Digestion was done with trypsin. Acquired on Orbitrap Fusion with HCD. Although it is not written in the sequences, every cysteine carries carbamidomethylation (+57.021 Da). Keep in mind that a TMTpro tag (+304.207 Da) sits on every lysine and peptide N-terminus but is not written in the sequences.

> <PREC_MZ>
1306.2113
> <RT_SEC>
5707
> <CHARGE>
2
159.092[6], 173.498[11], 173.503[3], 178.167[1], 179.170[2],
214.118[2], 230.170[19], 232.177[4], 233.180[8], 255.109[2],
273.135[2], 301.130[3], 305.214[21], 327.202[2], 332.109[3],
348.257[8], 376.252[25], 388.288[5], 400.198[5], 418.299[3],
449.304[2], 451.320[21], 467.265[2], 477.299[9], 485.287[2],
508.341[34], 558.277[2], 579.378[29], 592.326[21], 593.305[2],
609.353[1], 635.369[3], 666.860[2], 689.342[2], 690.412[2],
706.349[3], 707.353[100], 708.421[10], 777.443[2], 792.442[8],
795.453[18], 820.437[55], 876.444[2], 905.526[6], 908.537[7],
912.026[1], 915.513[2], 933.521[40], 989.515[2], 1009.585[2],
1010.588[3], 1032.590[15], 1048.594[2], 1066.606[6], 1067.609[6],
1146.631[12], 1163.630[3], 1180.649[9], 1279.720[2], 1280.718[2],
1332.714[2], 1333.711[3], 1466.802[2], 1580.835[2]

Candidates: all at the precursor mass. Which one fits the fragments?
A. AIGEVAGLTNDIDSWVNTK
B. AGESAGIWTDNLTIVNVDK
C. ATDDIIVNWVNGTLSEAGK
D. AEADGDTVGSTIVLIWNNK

ATDDIIVNWVNGTLSEAGK, option C. The b and y ions that match come to 2 for A, 2 for B, 19 for C and 2 for D.

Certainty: 99%
Explained peaks: Imm-W at 159.092, internal VN at 214.118, internal NW-CO at 273.135, internal NW at 301.130, tag ion at 305.214, internal IVN at 327.202, internal TDD at 332.109, a1 at 348.257, b1 at 376.252, internal VNW at 400.198, a2 at 449.304, y1 at 451.320, b2 at 477.299, y2 at 508.341, y3 at 579.378, b3 at 592.326, b4-H2O at 689.342, y4-H2O at 690.412, b4 at 707.353, y4 at 708.421, y5-H2O at 777.443, a5 at 792.442, y5 at 795.453, b5 at 820.437, a6 at 905.526, y6 at 908.537, b6-H2O at 915.513, b6 at 933.521, y7 at 1009.585, y7 isotope at 1010.588, b7 at 1032.590, y8-H2O at 1048.594, y8 at 1066.606, y8 isotope at 1067.609, b8 at 1146.631, y9-NH3 at 1163.630, y9 at 1180.649, y10 at 1279.720, y10 isotope at 1280.718, b9 at 1332.714, b9 isotope at 1333.711